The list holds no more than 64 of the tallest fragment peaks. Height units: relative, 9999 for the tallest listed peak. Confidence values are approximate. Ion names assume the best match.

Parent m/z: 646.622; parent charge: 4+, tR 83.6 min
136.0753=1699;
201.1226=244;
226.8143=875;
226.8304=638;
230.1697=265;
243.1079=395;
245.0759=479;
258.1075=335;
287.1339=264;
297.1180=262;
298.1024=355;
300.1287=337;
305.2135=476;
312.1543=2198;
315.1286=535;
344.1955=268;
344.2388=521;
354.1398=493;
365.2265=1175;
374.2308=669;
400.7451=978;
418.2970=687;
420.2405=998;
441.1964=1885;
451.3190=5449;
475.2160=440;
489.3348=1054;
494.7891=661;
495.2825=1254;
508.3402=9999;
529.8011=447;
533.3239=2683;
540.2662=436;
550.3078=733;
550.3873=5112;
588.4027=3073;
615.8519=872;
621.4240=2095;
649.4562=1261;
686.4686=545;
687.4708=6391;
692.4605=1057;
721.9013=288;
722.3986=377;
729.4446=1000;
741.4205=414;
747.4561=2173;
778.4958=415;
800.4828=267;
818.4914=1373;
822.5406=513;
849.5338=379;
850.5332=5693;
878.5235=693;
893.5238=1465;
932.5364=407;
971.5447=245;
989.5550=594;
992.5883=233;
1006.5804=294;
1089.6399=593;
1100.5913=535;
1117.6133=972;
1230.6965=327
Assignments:
internal TV	201.12
internal ANG	243.11
internal GEA	258.11
internal TAN	287.13
internal QGE-H2O	297.12
internal NGQ	300.13
whole tag	305.21
internal QGE	315.13
b1	420.24
y1	451.32
y7-H2O²⁺	494.79
y7-NH3²⁺	495.28
y2	508.34
b2	533.32
y3	621.42
y4	692.46
b4-H2O	729.44
b4	747.46
b5-H2O	800.48
b5	818.49
y6	878.52
b6	932.54
b7-H2O	971.54
b7	989.56
y7	1006.58
b8-NH3	1100.59
b8	1117.61
b9	1230.70
Shortlist:
1. [TMTpro]-DLLTANGQIFTVQGEAIGK[TMTpro], firm
PTMs: a TMTpro tag on the N-terminus and a TMTpro tag on K19 | Chemical formula: C103[13C]14H193N25[15N]4O35 | Monoisotopic mass: 2582.4565 Da | Backbone bonds with an ion: 14 of 18 | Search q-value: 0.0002 | Protein match: Malate dehydrogenase (mdh, P61973) | Protein positions: 102-120 | Species: Bdellovibrio bacteriovorus
Probably co-isolated: [TMTpro]-LAVVYPVDEVVK[TMTpro] (3+, m/z 647.06): b2 489.33, y2 550.39, b3 588.40, y3 649.46, b4 687.47, y4 778.50, b5 850.53, y5 893.52, y6 992.59, y7 1089.64

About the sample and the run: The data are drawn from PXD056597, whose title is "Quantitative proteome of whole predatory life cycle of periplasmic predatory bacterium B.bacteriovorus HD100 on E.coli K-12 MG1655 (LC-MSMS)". Organism(s): Bdellovibrio bacteriovorus HD100. Conditions of this sample: strain: HD100 and K-12 MG1655; material: cell pellet; genotype: wild type; medium: Ca/HEPES buffer. Digestion enzyme: trypsin. Spectra were acquired on Orbitrap Fusion Lumos.